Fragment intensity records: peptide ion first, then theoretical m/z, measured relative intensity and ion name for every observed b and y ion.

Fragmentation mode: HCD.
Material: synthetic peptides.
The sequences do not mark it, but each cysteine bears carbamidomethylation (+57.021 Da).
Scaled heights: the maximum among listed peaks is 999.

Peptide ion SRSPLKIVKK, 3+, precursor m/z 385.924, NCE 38
147.113,302 y1
166.090,32 b3 2+
244.140,309 b2
275.208,371 y2
331.172,999 b3
374.276,194 y3
391.748,82 b7 2+
428.225,51 b4
487.360,177 y4
541.309,425 b5
615.455,64 y5
669.404,356 b6
782.488,53 b7
881.557,21 b8

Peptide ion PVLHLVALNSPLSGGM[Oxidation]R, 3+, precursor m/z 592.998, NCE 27
175.119,21 y1
197.128,53 b2
262.118,20 y5 2+
280.681,34 b5 2+
310.213,35 b3
318.660,8 y6 2+
330.216,97 b6 2+
365.734,297 b7 2+
367.187,999 y7 2+
379.176,52 y3
410.703,235 y8 2+
422.276,114 b8 2+
436.197,304 y4
447.271,85 b4
467.724,14 y9 2+
479.298,385 b9 2+
522.814,298 b10 2+
523.229,742 y5
560.355,151 b5
571.340,52 b11 2+
627.882,23 b12 2+
636.313,282 y6
659.424,217 b6
671.398,20 b13 2+
730.461,323 b7
733.366,778 y7
790.932,15 y15 2+
820.398,175 y8
843.545,260 b8
934.441,90 y9
957.588,177 b9
1044.620,209 b10
1047.525,13 y10
1118.562,12 y11

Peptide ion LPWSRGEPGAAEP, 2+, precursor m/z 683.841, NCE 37
116.071,999 y1
211.144,79 b2
413.714,23 b7 2+
490.751,80 b9 2+
526.270,99 b10 2+
541.262,21 y6
561.788,20 b11 2+
640.357,40 b5
826.421,277 b7
970.459,23 y10
980.495,74 b9
1051.532,142 b10
1122.569,181 b11
1156.538,57 y11
1251.612,211 b12
1253.591,28 y12

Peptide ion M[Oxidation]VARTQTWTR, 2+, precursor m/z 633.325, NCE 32
175.119,999 y1
247.111,201 b2
276.167,107 y2
546.269,129 b9 2+
559.807,274 y9 2+
563.294,160 y4
691.352,211 y5
703.356,97 b6
792.400,460 y6
804.403,146 b7
990.483,190 b8
1091.530,107 b9

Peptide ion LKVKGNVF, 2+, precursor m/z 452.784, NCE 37
166.086,999 y1
242.186,271 b2
265.155,126 y2
320.711,40 b6 2+
341.255,172 b3
379.198,13 y3
396.242,59 y7 2+
469.350,35 b4
526.371,38 b5
564.314,211 y5
640.414,148 b6
663.382,242 y6
739.482,76 b7
791.477,117 y7

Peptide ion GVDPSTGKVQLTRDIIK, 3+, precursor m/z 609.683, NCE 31
147.113,140 y1
157.097,323 b2
187.144,9 y3 2+
260.197,57 y2
272.124,298 b3
369.177,12 b4
373.281,34 y3
488.308,7 y4
493.803,10 y8 2+
543.338,19 y9 2+
592.320,66 b12 2+
607.385,14 y10 2+
635.896,92 y11 2+
644.409,7 y5
686.420,140 y12 2+
727.884,28 b14 2+
729.936,218 y13 2+
745.457,23 y6
778.462,999 y14 2+
784.426,28 b15 2+
835.975,393 y15 2+
840.968,26 b16 2+
858.541,21 y7
986.599,29 y8
1085.668,28 y9
1183.632,11 b12
1270.784,7 y11

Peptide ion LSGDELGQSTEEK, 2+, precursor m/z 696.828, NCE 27
147.113,175 y1
201.123,326 b2
276.155,171 y2
373.172,206 b4
502.214,196 b5
593.278,341 y5
640.286,314 y12 2+
778.358,999 y7
891.442,456 y8
1020.484,287 y9
1192.533,491 y11

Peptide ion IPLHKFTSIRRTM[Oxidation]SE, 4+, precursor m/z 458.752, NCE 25
148.060,17 y1
197.132,1 b5 3+
211.144,18 b2
295.195,3 b5 2+
457.906,11 y11 3+
498.251,4 y8 2+
503.593,89 y12 3+
541.287,84 y13 3+
548.774,16 y9 2+
573.638,999 y14 3+
622.309,41 y10 2+
686.356,40 y11 2+
754.886,59 y12 2+
811.428,7 y13 2+

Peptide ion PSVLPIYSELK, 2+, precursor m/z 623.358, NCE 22
147.113,34 y1
185.092,209 b2
260.197,61 y2
284.160,472 b3
397.245,705 b4
425.239,27 y7 2+
476.271,34 y4
481.781,11 y8 2+
494.297,17 b5
639.335,39 y5
752.419,16 y6
770.445,23 b7
849.472,999 y7
962.556,197 y8
986.519,29 b9
1061.624,122 y9
1099.603,15 b10
1148.656,94 y10

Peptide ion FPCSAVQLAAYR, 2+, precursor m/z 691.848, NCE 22
175.119,128 y1
338.182,503 y2
361.203,167 y6 2+
409.219,216 y3
410.737,132 y7 2+
480.257,999 y4
569.787,74 y10 2+
593.341,548 y5
618.314,785 y11 2+
721.399,968 y6
820.468,412 y7
891.505,146 y8
978.537,469 y9
1208.577,323 b11

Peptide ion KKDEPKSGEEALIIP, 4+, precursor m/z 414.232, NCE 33
116.071,999 y1
129.102,185 b2 2+
229.155,50 y2
257.197,18 b2
372.224,56 b3
500.259,32 b9 2+
501.267,128 b4
564.780,88 b10 2+
598.320,18 b5
600.299,742 b11 2+
656.841,339 b12 2+
713.383,48 b13 2+
726.414,49 b6
999.511,32 b9
1199.590,46 b11
1312.674,57 b12

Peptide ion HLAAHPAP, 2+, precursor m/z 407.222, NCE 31
116.071,270 y1
187.108,99 y2
251.150,211 b2
265.645,678 b5 2+
284.160,149 y3
314.172,206 b6 2+
322.187,83 b3
349.690,135 b7 2+
393.224,357 b4
421.219,115 y4
530.283,999 b5
563.294,34 y6
676.378,26 y7